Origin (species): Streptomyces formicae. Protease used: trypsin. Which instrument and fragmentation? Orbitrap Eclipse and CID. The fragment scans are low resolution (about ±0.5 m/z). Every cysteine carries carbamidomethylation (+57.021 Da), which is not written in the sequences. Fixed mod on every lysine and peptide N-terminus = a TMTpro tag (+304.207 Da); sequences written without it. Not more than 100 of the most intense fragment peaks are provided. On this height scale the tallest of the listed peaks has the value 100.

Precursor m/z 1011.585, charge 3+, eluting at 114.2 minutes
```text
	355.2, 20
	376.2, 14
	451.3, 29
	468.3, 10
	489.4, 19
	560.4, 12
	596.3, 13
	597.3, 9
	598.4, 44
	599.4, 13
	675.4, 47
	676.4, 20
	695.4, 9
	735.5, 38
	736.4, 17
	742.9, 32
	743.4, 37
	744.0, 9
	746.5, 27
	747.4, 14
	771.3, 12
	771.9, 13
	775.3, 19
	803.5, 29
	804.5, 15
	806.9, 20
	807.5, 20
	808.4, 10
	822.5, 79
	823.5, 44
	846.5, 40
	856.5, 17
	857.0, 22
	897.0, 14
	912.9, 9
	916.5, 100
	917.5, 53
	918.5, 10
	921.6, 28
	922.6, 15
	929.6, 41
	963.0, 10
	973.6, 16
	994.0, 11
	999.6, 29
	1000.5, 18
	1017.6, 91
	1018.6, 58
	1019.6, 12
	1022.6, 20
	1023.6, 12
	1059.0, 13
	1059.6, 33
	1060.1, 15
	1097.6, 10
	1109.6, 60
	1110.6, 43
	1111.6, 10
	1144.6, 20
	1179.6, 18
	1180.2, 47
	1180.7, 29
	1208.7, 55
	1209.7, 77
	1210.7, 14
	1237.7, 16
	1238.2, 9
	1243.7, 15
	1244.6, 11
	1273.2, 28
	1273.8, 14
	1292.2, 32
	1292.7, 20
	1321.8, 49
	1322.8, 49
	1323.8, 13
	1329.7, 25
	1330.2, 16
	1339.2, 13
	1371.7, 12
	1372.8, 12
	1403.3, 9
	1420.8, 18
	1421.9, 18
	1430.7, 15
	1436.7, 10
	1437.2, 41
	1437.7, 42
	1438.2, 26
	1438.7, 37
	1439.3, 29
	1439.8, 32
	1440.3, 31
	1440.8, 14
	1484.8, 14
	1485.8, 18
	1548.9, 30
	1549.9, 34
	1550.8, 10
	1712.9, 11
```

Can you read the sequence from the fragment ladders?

The precursor m/z of 1011.585 at charge 3+ translates to a neutral mass of 3031.733 Da.

In the y series, reading runs from the C-terminus and begins at water plus a proton (19.018):
y1 451.3: +432.3 = K(+304.21)
y2 598.4: +147.1 = F
y3 735.5: +137.1 = H
y4 822.5: +87.0 = S
y5 921.6: +99.1 = V
y6 1022.6: +101.0 = T
y7 1109.6: +87.0 = S
y8 1208.7: +99.1 = V
y9 1321.8: +113.1 = L/I
y10 1420.8: +99.0 = V
y ion 1548.9: +128.1 = possibly Q, or A + G
Remainder from the last y ion to MH+: 1483.8 = residues left unassigned

b ions, from the N-terminus, starting at a proton (1.007):
b1 376.2: +375.2 = A with the terminal +304.21
b2 489.4: +113.2 = L/I
b3 560.4: +71.0 = A
b4 675.4: +115.0 = D
b5 746.5: +71.1 = A
b6 803.5: +57.0 = G
b7 916.5: +113.0 = L/I
b8 1017.6: +101.1 = T
b10 1243.7: +226.1 = possibly E + P, or L/I + L/I
b11 1371.7: +128.0 = Q
b12 1484.8: +113.1 = L/I

That gives ALADAGLT<gap 226.1>QL<gap 128.1>VLVSTVSHFK; these steps do not settle the rest. I and L are not distinguished.

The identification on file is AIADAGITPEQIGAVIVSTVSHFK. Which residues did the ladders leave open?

226.1: PE, 226.095 by calculation
128.1: GA, 128.059 by calculation
Calculated mass 3031.720 Da; observed 3031.733 Da.

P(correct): 99%
What each peak is:
- 451.3: y1 +K
- 598.4: y2 +F
- 735.5: y3 +H
- 822.5: y4 +S
- 921.6: y5 +V
- 1022.6: y6 +T
- 1109.6: y7 +S
- 1208.7: y8 +V
- 1321.8: y9 +I
- 1420.8: y10 +V
- 1548.9: y12 +GA
- 775.3: y12²⁺
- 1059.6: y17²⁺
- 1144.6: y19²⁺ +GI
- 1180.2: y20²⁺ +A
- 1237.7: y21²⁺ +D
- 1329.7: y23²⁺ +IA
- 376.2: b1 +A
- 489.4: b2 +I
- 560.4: b3 +A
- 675.4: b4 +D
- 746.5: b5 +A
- 803.5: b6 +G
- 916.5: b7 +I
- 1017.6: b8 +T
- 1243.7: b10 +PE
- 1371.7: b11 +Q
- 1484.8: b12 +I
- 742.9: b12²⁺
- 771.9: b13²⁺ +G
- 806.9: b14²⁺ +A
- 856.5: b15²⁺ +V
- 963.0: b17²⁺ +IV
- 1292.2: b23²⁺
- 999.6: b8-H2O or y16-H2O²⁺
- 599.4: y2+i
- 676.4: b4+i
- 736.4: y3+i
- 747.4: b5+i
- 823.5: y4+i
- 917.5: b7+i
- 922.6: y5+i
- 1018.6: b8+i
- 1023.6: y6+i
- 1110.6: y7+i
- 1244.6: b10+i
- 1322.8: y9+i
- 1372.8: b11+i
- 1421.9: y10+i
- 1549.9: y12+i